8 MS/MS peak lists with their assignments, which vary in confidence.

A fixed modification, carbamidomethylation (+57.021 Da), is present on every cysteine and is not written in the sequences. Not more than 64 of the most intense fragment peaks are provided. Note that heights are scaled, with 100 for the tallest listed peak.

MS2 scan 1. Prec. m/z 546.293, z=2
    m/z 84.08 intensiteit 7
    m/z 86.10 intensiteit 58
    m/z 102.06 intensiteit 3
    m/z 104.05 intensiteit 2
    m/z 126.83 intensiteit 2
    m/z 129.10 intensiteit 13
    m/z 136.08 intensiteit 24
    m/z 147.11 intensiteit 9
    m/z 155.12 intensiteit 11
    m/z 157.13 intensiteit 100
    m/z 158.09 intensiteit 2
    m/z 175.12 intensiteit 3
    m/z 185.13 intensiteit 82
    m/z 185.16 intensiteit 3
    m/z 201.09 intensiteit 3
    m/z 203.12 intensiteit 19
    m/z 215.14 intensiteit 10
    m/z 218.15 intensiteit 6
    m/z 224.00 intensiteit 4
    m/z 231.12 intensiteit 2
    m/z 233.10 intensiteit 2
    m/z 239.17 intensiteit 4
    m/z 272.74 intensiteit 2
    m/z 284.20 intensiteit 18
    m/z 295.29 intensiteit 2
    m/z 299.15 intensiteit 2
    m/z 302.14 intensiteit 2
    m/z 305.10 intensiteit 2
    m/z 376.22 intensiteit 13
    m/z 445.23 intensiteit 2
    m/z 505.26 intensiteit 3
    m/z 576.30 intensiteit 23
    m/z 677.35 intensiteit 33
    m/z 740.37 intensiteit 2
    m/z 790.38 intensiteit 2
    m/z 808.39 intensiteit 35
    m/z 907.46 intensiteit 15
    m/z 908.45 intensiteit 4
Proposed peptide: ALVMTAEASAK
Confidence: near certain
Lower-ranked matches: none
Peak labels:
84.08  imm. K-NH3
86.10  imm. L/I
102.06  imm. E
104.05  imm. M
129.10  y1-H2O
147.11  y1
157.13  a2
185.13  b2
201.09  internal AE
203.12  internal VM-CO
218.15  y2
231.12  internal VM
233.10  internal MT
284.20  b3
376.22  y4
445.23  y9-H2O++
505.26  y5
576.30  y6
677.35  y7
790.38  y8-H2O
808.39  y8
907.46  y9

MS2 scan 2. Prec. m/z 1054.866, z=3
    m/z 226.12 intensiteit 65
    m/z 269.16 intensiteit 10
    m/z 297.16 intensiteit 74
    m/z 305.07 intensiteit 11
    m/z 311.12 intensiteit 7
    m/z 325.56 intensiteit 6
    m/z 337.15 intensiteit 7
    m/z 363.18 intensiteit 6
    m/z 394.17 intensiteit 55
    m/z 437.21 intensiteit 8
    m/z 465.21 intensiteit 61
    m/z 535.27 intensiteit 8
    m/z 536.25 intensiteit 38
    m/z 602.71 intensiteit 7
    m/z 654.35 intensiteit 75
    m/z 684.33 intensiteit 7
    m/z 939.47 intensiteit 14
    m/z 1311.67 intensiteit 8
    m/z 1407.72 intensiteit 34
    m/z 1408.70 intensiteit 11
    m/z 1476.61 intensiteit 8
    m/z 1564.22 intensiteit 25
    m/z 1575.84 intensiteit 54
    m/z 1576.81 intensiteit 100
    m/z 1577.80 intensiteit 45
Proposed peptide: [Gln->pyro-Glu]-QQPGAAPSAPQSVSNAIPAPPATQSTAPPPTSR
Confidence: toss-up
Lower-ranked matches: none
Peak labels:
226.12  internal QP
297.16  internal APQ
337.15  b3
394.17  b4
437.21  a5
465.21  b5
536.25  b6
654.35  y6
1407.72  y14

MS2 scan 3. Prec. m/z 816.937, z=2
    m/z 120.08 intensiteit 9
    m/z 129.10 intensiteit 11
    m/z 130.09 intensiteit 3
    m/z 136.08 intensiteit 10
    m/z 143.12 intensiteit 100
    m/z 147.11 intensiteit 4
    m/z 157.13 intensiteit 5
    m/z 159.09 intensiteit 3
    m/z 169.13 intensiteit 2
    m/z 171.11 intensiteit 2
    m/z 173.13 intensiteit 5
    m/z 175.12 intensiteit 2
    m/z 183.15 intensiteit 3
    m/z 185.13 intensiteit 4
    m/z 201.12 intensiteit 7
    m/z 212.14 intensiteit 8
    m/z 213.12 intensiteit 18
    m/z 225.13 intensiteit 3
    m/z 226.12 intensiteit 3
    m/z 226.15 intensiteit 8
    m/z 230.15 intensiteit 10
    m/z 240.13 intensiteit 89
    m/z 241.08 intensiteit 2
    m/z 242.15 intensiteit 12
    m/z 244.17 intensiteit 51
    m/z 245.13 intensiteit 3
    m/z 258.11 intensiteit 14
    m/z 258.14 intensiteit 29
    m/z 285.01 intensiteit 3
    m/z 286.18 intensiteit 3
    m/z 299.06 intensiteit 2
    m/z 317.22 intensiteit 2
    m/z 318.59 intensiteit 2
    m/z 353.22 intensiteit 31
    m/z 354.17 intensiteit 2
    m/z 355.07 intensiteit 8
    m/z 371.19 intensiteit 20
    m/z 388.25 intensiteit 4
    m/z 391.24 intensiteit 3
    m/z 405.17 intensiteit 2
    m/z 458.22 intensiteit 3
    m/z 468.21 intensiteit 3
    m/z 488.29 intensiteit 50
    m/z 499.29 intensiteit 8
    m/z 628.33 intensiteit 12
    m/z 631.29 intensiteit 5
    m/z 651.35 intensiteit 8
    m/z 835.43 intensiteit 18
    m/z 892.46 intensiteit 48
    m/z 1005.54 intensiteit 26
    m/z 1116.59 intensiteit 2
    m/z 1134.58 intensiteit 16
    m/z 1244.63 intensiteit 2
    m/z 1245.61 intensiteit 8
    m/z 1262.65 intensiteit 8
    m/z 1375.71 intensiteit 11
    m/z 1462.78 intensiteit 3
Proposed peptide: GIAEGKGKGM[Oxidation]TAVEIR
Confidence: likely
Lower-ranked matches: GIAEKGGKGM[Oxidation]TAVEIR, long shot
These differ by one swap of neighbours.
Peak labels under the best match:
143.12  a2
171.11  b2
175.12  y1
242.15  b3
258.11  internal AEG
371.19  b4
499.29  y4-NH3
835.43  y7
892.46  y8
1462.78  y14

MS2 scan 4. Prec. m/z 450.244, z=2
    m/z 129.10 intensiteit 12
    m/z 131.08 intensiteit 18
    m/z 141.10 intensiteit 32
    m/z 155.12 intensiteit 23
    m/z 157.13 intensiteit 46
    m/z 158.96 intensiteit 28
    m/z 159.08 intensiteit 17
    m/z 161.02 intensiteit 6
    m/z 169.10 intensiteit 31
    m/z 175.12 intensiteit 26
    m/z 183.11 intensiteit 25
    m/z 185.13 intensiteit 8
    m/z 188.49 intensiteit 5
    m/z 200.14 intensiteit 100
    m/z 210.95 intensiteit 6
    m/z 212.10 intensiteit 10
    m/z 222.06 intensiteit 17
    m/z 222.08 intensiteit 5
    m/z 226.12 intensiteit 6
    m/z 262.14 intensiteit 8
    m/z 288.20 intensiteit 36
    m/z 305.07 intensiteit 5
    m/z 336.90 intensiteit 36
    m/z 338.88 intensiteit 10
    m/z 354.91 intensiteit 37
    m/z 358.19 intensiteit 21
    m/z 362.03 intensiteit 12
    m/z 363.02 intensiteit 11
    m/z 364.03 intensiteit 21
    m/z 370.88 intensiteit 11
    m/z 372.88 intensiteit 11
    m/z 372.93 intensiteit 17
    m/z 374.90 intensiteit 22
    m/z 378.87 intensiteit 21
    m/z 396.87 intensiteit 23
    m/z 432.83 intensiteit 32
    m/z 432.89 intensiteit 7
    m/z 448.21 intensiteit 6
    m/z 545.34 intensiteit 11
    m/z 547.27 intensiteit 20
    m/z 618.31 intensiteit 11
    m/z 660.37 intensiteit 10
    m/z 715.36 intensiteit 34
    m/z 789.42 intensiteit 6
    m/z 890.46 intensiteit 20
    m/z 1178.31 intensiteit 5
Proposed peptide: AIPAVGEDK
Confidence: near certain
Lower-ranked matches: none
Peak labels:
129.10  y1-H2O
157.13  a2
185.13  b2
262.14  y2
358.19  y7++
448.21  y4
547.27  y5
618.31  y6
715.36  y7

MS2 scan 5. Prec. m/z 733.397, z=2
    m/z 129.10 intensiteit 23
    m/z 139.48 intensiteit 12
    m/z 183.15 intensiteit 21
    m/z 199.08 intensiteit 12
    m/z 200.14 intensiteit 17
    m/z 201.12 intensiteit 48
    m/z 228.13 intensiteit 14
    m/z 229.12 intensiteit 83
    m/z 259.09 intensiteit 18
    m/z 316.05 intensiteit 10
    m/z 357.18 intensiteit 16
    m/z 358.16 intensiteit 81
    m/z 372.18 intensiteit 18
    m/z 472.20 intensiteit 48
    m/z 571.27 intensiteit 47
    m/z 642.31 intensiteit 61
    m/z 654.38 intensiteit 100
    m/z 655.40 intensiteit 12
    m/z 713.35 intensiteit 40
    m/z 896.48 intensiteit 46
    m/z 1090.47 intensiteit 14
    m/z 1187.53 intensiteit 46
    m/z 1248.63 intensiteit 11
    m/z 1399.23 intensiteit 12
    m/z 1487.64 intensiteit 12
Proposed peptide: VEEIVGANPPALEK
Confidence: very likely
Lower-ranked matches: none
Peak labels:
129.10  y1-H2O
201.12  a2
228.13  internal VGA
229.12  b2
259.09  internal EE
358.16  b3
372.18  internal EEI
654.38  y6
896.48  y9

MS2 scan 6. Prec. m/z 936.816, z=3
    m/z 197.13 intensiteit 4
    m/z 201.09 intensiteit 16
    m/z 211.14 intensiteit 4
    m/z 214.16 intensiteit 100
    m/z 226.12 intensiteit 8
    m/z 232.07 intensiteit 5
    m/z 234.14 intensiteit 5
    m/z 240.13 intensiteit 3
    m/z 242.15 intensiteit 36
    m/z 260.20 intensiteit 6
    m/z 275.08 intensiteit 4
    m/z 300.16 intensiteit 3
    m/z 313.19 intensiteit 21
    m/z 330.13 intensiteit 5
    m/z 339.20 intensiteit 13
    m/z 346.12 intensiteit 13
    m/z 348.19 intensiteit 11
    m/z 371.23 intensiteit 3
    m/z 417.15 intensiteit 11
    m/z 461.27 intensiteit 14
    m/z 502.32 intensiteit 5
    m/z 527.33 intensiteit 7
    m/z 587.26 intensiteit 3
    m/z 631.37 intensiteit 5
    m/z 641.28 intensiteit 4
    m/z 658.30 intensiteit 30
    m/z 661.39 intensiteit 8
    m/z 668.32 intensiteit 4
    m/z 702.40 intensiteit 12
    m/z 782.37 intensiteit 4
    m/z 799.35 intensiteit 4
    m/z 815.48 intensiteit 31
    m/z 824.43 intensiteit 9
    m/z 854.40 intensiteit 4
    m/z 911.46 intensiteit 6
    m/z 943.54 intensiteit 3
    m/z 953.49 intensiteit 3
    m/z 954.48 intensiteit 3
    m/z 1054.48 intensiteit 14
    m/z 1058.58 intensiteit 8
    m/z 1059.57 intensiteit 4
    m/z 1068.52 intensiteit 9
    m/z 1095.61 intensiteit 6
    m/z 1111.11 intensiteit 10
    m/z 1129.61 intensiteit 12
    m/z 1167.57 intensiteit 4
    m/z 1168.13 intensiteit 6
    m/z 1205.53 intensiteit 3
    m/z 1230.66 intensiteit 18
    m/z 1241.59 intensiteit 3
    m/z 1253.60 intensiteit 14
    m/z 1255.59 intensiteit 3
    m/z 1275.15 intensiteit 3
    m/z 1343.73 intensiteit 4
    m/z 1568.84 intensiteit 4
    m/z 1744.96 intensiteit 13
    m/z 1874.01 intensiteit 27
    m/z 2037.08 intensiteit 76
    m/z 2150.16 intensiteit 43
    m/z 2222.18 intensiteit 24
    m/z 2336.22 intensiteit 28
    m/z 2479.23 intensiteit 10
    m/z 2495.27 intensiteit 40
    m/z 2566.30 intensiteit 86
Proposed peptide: AEEPLQWKEEPQLTADQIAELEIK
Confidence: near certain
Lower-ranked matches: none
Peak labels:
201.09  b2
260.20  y2
330.13  b3
371.23  y3-H2O
502.32  y4
631.37  y5
668.32  b6
702.40  y6
815.48  y7
854.40  b7
943.54  y8
1058.58  y9
1129.61  y10
1230.66  y11
1343.73  y12
1568.84  y14

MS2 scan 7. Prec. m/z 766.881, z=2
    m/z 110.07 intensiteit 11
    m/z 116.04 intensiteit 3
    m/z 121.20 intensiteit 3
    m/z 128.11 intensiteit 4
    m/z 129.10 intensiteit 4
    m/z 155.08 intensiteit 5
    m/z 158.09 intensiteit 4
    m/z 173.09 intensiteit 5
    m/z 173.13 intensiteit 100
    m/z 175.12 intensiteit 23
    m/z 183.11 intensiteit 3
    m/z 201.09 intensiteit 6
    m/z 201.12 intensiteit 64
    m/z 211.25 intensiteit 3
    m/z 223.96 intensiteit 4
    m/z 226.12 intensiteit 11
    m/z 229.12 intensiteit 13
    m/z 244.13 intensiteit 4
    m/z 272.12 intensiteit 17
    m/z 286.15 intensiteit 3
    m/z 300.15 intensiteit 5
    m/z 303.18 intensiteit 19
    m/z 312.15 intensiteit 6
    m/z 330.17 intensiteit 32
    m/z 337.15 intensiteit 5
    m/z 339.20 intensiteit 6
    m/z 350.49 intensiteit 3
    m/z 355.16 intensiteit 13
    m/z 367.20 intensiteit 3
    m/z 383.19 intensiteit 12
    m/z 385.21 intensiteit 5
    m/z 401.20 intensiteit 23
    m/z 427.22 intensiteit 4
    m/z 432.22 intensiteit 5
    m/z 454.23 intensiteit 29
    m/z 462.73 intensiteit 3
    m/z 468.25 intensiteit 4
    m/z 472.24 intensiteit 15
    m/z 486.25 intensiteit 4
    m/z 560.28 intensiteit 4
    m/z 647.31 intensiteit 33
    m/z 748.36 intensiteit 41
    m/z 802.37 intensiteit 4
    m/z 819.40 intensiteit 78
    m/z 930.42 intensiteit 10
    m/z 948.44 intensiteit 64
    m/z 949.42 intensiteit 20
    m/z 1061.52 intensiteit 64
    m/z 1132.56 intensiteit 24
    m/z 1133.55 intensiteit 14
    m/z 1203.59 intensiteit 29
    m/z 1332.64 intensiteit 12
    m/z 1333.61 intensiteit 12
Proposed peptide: TVEAALEATSQEQR
Confidence: near certain
Lower-ranked matches: none
Peak labels:
155.08  internal AT-H2O
158.09  y1-NH3
173.09  internal AT
173.13  a2
175.12  y1
183.11  b2-H2O
201.09  internal EA
201.12  b2
229.12  internal VE
272.12  internal EAA
286.15  y2-NH3
300.15  internal VEA
303.18  y2
312.15  b3-H2O
330.17  b3
383.19  b4-H2O
385.21  internal EAAL
401.20  b4
432.22  y3
454.23  b5-H2O
472.24  b5
560.28  y4
647.31  y5
748.36  y6
802.37  y7-NH3
819.40  y7
930.42  y8-H2O
948.44  y8
1061.52  y9
1132.56  y10
1203.59  y11
1332.64  y12

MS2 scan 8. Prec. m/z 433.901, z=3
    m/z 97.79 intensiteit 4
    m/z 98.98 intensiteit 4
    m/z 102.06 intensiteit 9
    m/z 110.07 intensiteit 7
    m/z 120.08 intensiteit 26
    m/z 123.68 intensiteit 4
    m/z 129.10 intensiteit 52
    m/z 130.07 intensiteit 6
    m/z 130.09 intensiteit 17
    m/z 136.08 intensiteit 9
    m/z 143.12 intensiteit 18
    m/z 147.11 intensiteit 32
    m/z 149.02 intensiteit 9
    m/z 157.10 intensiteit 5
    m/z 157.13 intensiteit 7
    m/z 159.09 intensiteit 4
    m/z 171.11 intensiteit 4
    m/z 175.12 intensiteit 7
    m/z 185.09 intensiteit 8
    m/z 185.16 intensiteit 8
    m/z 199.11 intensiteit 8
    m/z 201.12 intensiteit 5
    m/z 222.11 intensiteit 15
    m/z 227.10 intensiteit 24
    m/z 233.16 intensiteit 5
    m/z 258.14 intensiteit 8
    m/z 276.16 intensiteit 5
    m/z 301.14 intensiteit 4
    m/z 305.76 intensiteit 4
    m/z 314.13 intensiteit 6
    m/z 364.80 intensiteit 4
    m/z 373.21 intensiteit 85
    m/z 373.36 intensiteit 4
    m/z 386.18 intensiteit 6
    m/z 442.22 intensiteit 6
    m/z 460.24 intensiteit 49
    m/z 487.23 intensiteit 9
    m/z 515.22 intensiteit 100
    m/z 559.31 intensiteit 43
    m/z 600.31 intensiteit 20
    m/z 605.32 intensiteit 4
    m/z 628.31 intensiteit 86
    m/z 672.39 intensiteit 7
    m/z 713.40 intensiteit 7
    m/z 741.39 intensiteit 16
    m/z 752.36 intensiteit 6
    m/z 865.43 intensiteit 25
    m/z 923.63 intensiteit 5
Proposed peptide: NRDEIIVSPEK
Confidence: near certain
Lower-ranked matches: none
Peak labels:
102.06  imm. E
129.10  y1-H2O
130.07  y2-NH3++
130.09  y1-NH3
147.11  y1
157.10  internal SP-CO
185.09  internal SP
199.11  internal PE-CO
227.10  internal PE
258.14  y2-H2O
276.16  y2
314.13  internal SPE
373.21  y3
386.18  b3
442.22  y4-H2O
460.24  y4
487.23  a4
515.22  b4
559.31  y5
600.31  a5
628.31  b5
672.39  y6
713.40  a6
741.39  b6

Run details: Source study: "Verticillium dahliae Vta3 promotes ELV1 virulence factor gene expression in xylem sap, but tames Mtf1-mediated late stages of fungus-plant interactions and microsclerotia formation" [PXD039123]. The sample originates from Verticillium dahliae JR2. Enzyme: trypsin. Source instrument: Q Exactive HF. The software merged each recognised isotope cluster into one peak at charge 1.